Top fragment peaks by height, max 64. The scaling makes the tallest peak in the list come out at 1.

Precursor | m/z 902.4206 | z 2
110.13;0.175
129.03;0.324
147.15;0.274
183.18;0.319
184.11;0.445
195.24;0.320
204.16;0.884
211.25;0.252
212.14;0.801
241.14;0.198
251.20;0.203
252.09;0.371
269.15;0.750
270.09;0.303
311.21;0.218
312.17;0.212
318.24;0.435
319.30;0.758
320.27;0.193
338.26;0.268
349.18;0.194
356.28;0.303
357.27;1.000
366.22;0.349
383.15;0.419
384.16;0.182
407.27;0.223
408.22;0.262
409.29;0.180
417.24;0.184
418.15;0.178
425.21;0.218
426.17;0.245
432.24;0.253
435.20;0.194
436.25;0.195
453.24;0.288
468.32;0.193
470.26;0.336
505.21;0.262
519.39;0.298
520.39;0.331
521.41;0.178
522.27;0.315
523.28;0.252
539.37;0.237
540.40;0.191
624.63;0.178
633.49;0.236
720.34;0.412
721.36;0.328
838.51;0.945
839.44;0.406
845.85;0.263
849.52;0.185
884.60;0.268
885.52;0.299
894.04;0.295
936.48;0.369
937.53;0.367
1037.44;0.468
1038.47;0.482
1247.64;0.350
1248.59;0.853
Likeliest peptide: NPGNSSPITSESNSIDGK
Posterior probability: 0.99
PTMs: none; Monoisotopic mass: 1802.8282 Da; Error: -0.9 ppm; Explained intensity: 43%; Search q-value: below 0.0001; Measured neutral mass: 1802.827 Da; Order not shown by the fragments: N1-P2, P7-I8, N13-S14
Annotated peaks: 147.15 -> y1 | 204.16 -> y2 | 319.30 -> y3 | 432.24 -> y4 | 633.49 -> y6 | 720.34 -> y7 | 849.52 -> y8 | 936.48 -> y9 | 1037.44 -> y10 | 1247.64 -> y12 | 624.63 -> y12^2 | 212.14 -> b2 | 269.15 -> b3 | 383.15 -> b4 | 470.26 -> b5 | 129.03 -> y1-H2O | 251.20 -> b3-H2O | 252.09 -> b3-NH3 | 366.22 -> b4-NH3 | 453.24 -> b5-NH3 | 539.37 -> b6-H2O | 184.11 -> a2 | 241.14 -> a3 | 519.39 -> y5 or y10^2

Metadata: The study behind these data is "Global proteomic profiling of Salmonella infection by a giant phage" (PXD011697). The analysed material came from Salmonella phage SPN3US. The sample: material: cells; medium: M9CA medium with glucose. Proteins were proteolysed with trypsin. Recorded on Orbitrap Fusion Lumos. Fragment m/z values are accurate only to about 0.5.